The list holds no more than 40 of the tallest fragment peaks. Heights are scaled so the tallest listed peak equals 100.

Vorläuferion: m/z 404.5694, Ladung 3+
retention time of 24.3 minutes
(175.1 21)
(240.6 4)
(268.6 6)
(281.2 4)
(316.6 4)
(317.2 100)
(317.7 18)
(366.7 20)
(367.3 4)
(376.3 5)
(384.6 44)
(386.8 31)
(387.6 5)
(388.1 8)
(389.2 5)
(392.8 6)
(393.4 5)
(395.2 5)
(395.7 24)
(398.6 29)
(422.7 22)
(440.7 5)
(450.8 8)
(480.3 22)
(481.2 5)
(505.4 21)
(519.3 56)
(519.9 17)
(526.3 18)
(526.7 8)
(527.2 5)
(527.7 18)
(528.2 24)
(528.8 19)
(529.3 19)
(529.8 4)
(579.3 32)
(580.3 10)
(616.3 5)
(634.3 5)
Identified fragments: y_1 175.1, y_4 480.3, y_4^2+ 240.6, y_5 579.3, y_7^2+ 376.3, b_3^2+ 317.2, b_4^2+ 366.7, b_6^2+ 450.8, b_7^2+ 519.3, b_3-17 616.3, precursor-18^3+ 398.6, y_4 iso1 481.2, y_5 iso1 580.3
Best hit: [TMTpro]-RGDVPAHR, probability 99%
Mods: a TMTpro tag on the N-terminus
Chemical formula: C45[13C]7H87N17[15N]2O14
Calculated monoisotopic mass: 1210.6855 Da
Error: +0.7 ppm
Share of listed intensity explained: 47%
Backbone bonds with an ion: 5 of 7
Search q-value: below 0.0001
Protein match: 1,4-alpha-glucan branching enzyme GlgB (glgB, A0A291QGH9)
Location: 364-371
Protein's organism: Streptomyces formicae
Order taken from the database: G2-D3, P5-A6

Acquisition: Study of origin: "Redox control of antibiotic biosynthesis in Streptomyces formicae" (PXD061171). The sample comes from Streptomyces formicae. Conditions of this sample: material: whole-cell biomass; medium: SFM agar; time: 5 days growth. Digestion of the proteins employed trypsin. The spectra come from Orbitrap Eclipse, and fragmentation was by CID. Fragments were measured at unit resolution, so match them within 0.5 m/z.